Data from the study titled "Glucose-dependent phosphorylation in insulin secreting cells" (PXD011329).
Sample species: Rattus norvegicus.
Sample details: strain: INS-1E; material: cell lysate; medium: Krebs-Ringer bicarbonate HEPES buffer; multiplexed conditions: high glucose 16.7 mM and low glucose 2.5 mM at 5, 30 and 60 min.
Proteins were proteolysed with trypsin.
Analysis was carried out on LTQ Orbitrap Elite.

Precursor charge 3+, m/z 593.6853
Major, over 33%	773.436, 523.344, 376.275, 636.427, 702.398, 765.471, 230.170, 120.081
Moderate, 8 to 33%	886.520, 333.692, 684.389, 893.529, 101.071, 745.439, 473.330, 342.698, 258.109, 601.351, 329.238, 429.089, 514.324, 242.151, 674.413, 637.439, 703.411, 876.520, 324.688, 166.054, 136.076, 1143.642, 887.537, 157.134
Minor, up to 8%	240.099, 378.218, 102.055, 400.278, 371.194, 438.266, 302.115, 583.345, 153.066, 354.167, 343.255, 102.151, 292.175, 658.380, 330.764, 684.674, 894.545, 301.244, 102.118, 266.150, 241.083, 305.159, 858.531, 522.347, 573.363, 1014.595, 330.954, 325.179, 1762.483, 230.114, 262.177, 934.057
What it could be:
#1 (tmt)-LQSLQSELQFK(tmt), probability 0.85
#2 (tmt)-LQSLQSEQLFK(tmt), probability 0.05
The order of two neighbouring residues is in doubt.
Modified residues: a TMT 6/10/11-plex tag on the N-terminus and a TMT 6/10/11-plex tag on K11; Chemical formula: C75[13C]8H137N17[15N]2O23; Theoretical neutral mass: 1778.0344 Da; Explained intensity: 34%; Bond coverage: 4 of 10; Species: Rattus norvegicus; Order not shown by the fragments: Q2-S6, E7-Q9
Identified fragments, taking the likeliest candidate: 101.071 -> immonium Q, 102.055 -> immonium E, 120.081 -> immonium F, 230.170 -> tag ion, 262.177 -> y2 2+, 343.255 -> b1, 371.194 -> internal-ELQ, 376.275 -> y1, 438.266 -> y5-H2O 2+, 523.344 -> y2, 886.520 -> b6, 893.529 -> y5